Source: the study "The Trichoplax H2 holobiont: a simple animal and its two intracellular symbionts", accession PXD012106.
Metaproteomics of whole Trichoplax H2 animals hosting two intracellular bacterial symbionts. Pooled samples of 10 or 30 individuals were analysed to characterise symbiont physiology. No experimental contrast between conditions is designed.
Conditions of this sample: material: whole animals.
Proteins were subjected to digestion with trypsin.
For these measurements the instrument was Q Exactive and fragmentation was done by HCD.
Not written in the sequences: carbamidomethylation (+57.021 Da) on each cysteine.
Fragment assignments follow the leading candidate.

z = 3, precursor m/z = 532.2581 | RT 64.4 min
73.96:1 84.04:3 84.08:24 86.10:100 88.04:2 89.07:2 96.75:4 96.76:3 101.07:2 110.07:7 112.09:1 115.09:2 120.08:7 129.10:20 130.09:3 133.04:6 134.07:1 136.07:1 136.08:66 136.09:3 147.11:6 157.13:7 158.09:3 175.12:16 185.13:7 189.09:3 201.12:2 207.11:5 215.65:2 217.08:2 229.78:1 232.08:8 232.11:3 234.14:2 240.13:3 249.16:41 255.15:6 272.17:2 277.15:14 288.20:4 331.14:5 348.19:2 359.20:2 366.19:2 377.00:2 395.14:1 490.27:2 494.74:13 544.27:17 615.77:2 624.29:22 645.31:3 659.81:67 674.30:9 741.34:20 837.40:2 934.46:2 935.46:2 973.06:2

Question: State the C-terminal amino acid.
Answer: Arginine, written R.

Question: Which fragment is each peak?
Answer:
| m/z | ion |
|---|---|
| 175.12 | y1 +R |
| 674.30 | y6 |
| 494.74 | y9(2+) +ASR |
| 544.27 | y10(2+) +V |
| 624.29 | y11(2+) +C |
| 659.81 | y12(2+) +A |
| 741.34 | y13(2+) +Y |
| 277.15 | b2 +IY |
| 348.19 | b3 +A |
| 158.09 | y1-17 |
| 615.77 | y11-17(2+) |
| 249.16 | a2 |
| 232.08 | int(AC) |
| 331.14 | int(ACV) |
| 395.14 | int(YAC) |
| 84.04 | Q-17 immonium |
| 86.10 | L/I immonium |
| 101.07 | Q immonium |
| 112.09 | R-17 immonium |
| 133.04 | C(cam) immonium |
| 136.08 | Y immonium |

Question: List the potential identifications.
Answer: IYACVASRPGQCGR
Reliability: confident

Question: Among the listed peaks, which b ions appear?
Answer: b2 and b3.